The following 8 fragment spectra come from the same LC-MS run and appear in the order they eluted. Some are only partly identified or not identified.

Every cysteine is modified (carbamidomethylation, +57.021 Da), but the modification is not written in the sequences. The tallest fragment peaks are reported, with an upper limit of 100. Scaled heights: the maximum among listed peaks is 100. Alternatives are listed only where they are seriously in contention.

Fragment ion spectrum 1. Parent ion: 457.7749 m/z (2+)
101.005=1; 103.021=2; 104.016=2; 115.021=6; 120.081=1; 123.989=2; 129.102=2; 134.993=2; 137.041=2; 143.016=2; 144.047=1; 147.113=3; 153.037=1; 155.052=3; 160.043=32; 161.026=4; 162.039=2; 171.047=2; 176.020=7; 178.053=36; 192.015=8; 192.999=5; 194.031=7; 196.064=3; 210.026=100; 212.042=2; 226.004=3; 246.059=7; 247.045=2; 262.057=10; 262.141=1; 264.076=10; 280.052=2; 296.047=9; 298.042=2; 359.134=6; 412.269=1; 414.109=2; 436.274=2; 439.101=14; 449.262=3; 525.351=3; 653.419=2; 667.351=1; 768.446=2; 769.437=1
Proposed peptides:
1. [+43.0058]-RLVIQDK	35%
2. anything else	65%
Assigned peaks: 449.262 is precursor-NH3^2+, 147.113 is y1, 525.351 is b4, 768.446 is b6, 653.419 is b5, 129.102 is y1-H2O, 262.141 is y2, 412.269 is b3

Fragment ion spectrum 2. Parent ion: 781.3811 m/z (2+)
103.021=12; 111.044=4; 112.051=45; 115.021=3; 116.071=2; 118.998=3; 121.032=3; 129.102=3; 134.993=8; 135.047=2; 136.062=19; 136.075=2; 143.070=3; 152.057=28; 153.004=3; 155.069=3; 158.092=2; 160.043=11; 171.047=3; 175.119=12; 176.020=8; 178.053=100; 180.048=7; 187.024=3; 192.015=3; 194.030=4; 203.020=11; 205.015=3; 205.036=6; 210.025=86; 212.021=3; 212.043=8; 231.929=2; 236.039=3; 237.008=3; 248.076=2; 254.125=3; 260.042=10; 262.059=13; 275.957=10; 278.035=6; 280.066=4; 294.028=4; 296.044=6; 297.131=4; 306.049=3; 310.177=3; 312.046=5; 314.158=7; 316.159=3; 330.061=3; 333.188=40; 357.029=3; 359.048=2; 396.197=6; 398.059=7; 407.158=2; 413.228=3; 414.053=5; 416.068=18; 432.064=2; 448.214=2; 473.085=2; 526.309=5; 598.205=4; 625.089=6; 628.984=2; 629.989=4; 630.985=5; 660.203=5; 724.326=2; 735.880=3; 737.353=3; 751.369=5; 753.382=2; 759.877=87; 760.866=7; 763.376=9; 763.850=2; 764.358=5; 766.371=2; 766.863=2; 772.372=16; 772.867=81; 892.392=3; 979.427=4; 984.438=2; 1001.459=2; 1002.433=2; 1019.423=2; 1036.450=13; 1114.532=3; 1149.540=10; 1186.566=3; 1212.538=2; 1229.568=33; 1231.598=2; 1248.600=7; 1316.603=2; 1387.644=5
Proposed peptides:
1. [+43.0058]-NRVIGSGCNLDSAR	60%
2. anything else	40%
Assigned peaks: 772.867 is precursor-NH3^2+, 333.188 is y3, 1229.568 is b11, 772.372 is precursor-H2O^2+, 1036.450 is y10, 175.119 is y1, 1149.540 is y11, 314.158 is b2, 1248.600 is y12, 396.197 is b3-NH3, 1387.644 is b13, 526.309 is b4, 297.131 is b2-NH3, 979.427 is y9, 413.228 is b3, 316.159 is y3-NH3, 1114.532 is b10, 892.392 is y8, 1212.538 is b11-NH3, 1001.459 is b9, 1316.603 is b12, 448.214 is y4, 1019.423 is y10-NH3, 984.438 is b9-NH3, 158.092 is y1-NH3

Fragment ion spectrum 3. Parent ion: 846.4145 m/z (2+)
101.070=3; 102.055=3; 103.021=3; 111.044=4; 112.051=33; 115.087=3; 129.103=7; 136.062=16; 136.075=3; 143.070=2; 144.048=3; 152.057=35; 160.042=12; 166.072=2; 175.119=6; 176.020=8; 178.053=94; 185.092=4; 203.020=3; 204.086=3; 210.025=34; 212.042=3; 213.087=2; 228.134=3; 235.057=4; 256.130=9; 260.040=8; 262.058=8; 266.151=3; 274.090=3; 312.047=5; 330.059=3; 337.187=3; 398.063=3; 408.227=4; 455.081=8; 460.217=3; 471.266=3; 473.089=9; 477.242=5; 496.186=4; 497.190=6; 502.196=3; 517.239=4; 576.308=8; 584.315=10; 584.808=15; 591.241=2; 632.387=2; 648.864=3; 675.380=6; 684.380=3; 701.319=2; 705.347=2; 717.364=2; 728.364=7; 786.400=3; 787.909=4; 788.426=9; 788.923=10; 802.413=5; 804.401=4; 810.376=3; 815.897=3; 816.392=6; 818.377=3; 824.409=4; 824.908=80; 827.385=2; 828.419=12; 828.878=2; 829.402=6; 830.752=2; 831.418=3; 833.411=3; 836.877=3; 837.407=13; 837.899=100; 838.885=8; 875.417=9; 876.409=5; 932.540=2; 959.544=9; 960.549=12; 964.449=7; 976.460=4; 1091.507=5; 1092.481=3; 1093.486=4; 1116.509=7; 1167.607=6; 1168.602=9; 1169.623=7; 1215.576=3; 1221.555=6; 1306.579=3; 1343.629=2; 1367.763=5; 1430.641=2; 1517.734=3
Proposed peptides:
1. [+43.0058]-ALSRQEMQEVQSSR	70%
2. anything else	30%
Assigned peaks: 837.899 is precursor-NH3^2+, 837.407 is precursor-H2O^2+, 576.308 is y5, 1116.509 is b9, 964.449 is y8, 728.364 is b6, 175.119 is y1, 1221.555 is y10, 816.392 is y7-NH3, 477.242 is y4, 1093.486 is y9, 228.134 is b2, 1215.576 is b10, 833.411 is y7, 102.055 is immonium E, 101.070 is immonium Q, 471.266 is b4, 460.217 is y4-NH3, 705.347 is y6, 1343.629 is b11

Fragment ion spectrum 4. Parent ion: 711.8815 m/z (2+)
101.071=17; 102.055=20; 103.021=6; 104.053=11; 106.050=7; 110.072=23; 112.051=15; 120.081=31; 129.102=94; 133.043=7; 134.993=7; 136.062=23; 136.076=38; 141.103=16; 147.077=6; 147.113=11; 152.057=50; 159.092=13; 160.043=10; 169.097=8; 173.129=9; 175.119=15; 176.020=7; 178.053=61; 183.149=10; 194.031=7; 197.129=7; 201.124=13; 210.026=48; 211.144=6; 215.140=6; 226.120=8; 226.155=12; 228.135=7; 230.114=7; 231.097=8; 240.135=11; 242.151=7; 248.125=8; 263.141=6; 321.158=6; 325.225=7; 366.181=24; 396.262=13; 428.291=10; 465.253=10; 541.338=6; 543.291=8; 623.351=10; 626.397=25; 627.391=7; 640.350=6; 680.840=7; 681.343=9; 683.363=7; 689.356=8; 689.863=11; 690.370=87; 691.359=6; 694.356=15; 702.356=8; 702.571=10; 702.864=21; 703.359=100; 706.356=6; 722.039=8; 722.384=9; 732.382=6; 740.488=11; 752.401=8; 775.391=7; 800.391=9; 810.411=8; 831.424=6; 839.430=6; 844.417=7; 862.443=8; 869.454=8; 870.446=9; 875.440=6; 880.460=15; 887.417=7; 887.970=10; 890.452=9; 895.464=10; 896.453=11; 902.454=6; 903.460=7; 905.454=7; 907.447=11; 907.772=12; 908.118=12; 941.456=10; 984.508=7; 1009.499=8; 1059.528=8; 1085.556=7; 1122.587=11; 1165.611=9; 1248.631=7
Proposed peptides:
1. [+43.0058]-TRLEQEIATYR	40%
2. anything else	60%
Assigned peaks: 703.359 is precursor-NH3^2+, 136.076 is immonium Y, 702.864 is precursor-H2O^2+, 102.055 is immonium E, 101.071 is immonium Q, 880.460 is y7, 175.119 is y1, 896.453 is b7-NH3, 1122.587 is y9, 895.464 is b7-H2O, 623.351 is y5, 800.391 is b6, 862.443 is y7-H2O, 543.291 is b4, 752.401 is y6, 1009.499 is y8, 984.508 is b8, 1085.556 is b9, 1248.631 is b10, 321.158 is y2-NH3

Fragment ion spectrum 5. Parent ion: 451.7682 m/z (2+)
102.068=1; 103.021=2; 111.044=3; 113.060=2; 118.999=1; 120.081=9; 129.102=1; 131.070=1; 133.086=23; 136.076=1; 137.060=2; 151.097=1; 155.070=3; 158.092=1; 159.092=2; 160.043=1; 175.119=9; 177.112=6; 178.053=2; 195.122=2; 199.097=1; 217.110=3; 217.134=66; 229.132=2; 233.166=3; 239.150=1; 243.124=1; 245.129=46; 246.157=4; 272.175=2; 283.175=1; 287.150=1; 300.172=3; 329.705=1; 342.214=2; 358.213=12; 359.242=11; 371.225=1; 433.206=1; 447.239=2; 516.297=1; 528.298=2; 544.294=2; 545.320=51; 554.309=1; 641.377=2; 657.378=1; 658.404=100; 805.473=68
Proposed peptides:
1. PFLWLAR	99%
Formula: C46H67N11O8
Assigned peaks: 658.404 is y5, 805.473 is y6, 217.134 is a2, 545.320 is y4, 245.129 is b2, 358.213 is b3, 359.242 is y3, 175.119 is y1, 120.081 is immonium F, 246.157 is y2, 300.172 is internal-LW, 342.214 is y3-NH3, 159.092 is immonium W, 528.298 is y4-NH3, 229.132 is y2-NH3, 272.175 is internal-LW-CO, 641.377 is y5-NH3, 544.294 is b4, 447.239 is internal-FLW, 516.297 is a4, 158.092 is y1-NH3, 329.705 is y5^2+, 657.378 is b5

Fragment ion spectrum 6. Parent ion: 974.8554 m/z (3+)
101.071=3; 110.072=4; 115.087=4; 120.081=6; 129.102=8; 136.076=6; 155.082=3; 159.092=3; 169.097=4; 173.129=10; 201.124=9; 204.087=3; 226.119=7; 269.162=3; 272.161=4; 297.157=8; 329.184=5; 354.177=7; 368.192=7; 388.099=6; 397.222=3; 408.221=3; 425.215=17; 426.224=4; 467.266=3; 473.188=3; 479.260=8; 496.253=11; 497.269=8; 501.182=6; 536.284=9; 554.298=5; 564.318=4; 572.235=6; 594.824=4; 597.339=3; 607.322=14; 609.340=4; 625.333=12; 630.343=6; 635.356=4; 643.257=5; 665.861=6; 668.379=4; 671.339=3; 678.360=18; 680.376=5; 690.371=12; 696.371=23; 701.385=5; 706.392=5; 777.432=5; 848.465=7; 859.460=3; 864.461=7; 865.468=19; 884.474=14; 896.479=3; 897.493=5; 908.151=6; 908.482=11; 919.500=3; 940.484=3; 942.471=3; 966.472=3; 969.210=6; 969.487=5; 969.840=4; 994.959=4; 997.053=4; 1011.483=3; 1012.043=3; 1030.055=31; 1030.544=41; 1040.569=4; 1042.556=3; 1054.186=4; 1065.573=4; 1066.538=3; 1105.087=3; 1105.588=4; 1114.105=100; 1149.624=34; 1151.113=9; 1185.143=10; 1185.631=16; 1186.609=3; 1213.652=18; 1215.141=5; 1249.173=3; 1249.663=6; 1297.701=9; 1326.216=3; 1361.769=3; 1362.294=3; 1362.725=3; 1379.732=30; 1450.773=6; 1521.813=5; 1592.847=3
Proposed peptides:
1. SLAGPAGAAPAPGLGAAAAAPGALVRDVHSLSE	99%
Formula: C127H208N38O41; Peptide ends: one end was not made by the enzyme
Assigned peaks: 1114.105 is y24^2+, 1149.624 is y25^2+, 1030.055 is y22^2+, 1379.732 is y13, 696.371 is b9, 1213.652 is y27^2+, 678.360 is b9-H2O, 425.215 is internal-HSLS, 607.322 is b8-H2O, 884.474 is y30^3+, 690.371 is y13^2+, 625.333 is b8, 908.482 is y31^3+ isotope, 173.129 is a2, 1185.143 is y26^2+, 536.284 is b7-H2O, 201.124 is b2, 1297.701 is y29^2+, 479.260 is b6-H2O, 297.157 is internal-AGPA, 497.269 is b6, 226.119 is internal-AGP, 864.461 is b11, 368.192 is internal-PAGAA, 1450.773 is y14, 908.151 is y31^3+, 554.298 is b7, 329.184 is b4, 1521.813 is y15, 110.072 is immonium H, 1105.588 is y24-NH3^2+, 169.097 is internal-PA, 1065.573 is y23^2+, 668.379 is a9, 272.161 is b3, 671.339 is y6, 1249.173 is y28^2+, 597.339 is a8, 1362.725 is y13-NH3, 896.479 is y19^2+, 1326.216 is y30^2+, 467.266 is internal-PGLGAA, 155.082 is internal-GP, 859.460 is y18-NH3^2+, 942.471 is y8, 408.221 is b5-H2O, 1592.847 is y16, 1105.087 is y24-H2O^2+

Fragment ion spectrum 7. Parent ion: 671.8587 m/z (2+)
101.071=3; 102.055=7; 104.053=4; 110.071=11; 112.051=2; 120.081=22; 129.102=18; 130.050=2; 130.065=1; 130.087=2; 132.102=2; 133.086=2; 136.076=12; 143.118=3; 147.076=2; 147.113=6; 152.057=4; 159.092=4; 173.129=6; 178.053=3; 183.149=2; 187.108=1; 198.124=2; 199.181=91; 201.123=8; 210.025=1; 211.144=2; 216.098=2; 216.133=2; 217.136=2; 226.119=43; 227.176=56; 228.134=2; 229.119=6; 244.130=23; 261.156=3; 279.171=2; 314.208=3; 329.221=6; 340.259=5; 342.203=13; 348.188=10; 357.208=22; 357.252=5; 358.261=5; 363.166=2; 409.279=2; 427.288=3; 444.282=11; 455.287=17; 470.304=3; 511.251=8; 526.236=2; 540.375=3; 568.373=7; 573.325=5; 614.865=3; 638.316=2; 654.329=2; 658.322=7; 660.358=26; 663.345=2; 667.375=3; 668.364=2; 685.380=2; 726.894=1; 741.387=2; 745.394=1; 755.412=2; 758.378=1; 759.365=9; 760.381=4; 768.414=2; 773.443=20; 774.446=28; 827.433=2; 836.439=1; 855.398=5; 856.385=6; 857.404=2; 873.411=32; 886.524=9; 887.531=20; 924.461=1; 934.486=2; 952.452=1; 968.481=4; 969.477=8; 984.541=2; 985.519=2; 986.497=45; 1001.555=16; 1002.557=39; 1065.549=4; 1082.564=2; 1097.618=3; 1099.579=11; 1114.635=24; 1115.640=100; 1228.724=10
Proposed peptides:
1. [+43.0058]-SLIINTFYSNK	90%
Formula: C61H95N15O19
Assigned peaks: 986.497 is y8, 226.119 is b2-H2O, 873.411 is y7, 244.130 is b2, 120.081 is immonium F, 129.102 is y1-H2O, 136.076 is immonium Y, 1099.579 is y9, 348.188 is y3, 759.365 is y6, 969.477 is y8-NH3, 511.251 is y4, 658.322 is y5, 147.113 is y1, 329.221 is a3, 856.385 is y7-NH3, 340.259 is internal-LII, 855.398 is y7-H2O, 968.481 is y8-H2O, 261.156 is y2, 667.375 is b6-H2O, 663.345 is precursor-NH3^2+, 130.087 is y1-NH3, 363.166 is internal-NTF, 216.133 is a2, 668.364 is b6-NH3

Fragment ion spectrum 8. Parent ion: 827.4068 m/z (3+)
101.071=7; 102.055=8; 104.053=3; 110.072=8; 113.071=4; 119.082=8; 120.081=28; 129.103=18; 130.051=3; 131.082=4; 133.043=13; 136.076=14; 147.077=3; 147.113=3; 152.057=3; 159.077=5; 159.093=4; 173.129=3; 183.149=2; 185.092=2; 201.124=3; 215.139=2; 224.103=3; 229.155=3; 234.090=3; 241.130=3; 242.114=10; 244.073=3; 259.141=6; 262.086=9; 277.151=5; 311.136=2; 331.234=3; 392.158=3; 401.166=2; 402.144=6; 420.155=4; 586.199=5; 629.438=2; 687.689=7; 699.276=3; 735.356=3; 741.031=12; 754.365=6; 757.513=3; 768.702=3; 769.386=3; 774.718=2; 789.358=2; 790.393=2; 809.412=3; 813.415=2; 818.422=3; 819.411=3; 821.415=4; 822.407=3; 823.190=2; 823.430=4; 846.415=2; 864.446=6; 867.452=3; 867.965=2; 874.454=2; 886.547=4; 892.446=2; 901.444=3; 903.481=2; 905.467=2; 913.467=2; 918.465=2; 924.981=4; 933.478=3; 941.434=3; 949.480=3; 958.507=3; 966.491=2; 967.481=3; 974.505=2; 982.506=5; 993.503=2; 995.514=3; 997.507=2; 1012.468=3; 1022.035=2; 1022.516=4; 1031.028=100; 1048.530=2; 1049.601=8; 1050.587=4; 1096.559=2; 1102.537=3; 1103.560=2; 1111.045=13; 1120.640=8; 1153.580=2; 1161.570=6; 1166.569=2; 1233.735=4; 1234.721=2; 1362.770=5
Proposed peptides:
1. ASTCPDDEEIELAYEQVAKALK	99%
Formula: C106H170N26O40S; Peptide ends: one end was not made by the enzyme
Assigned peaks: 1031.028 is y18^2+, 129.103 is y1-H2O, 136.076 is immonium Y, 1111.045 is y19^2+, 133.043 is immonium C(cam), 741.031 is y19^3+, 242.114 is b3-H2O, 262.086 is internal-TC, 1049.601 is y9, 1120.640 is y10, 102.055 is immonium E, 101.071 is immonium Q, 1161.570 is y20^2+, 402.144 is b4-H2O, 586.199 is internal-PDDEE, 159.077 is b2, 982.506 is y17^2+, 1362.770 is y12, 886.547 is y8, 1022.516 is y18-NH3^2+, 420.155 is b4, 924.981 is y16^2+, 1233.735 is y11, 131.082 is a2, 234.090 is internal-TC-CO, 147.113 is y1, 1102.537 is y19-NH3^2+, 331.234 is y3, 1022.035 is y18-H2O^2+, 774.718 is y20^3+, 629.438 is y6

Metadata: Material from Homo sapiens was analysed. Human ileum-derived organoids with doxycycline-inducible NEUROG3 were differentiated into enteroendocrine cells to study prohormone processing. CRISPR-Cas9 knockouts of hormone-processing proteases (PCSK1, PCSK2, PCSK1/PCSK2, CPE, CPB1 and others) were compared with parental and wild-type sibling clones by peptidomics of intracellular lysates and stimulated secretomes, in technical triplicates. The sample: genotype: PCSK1 and PCSK2 double knockout. Proteins were cut into peptides with trypsin. Source instrument: Orbitrap Exploris 480.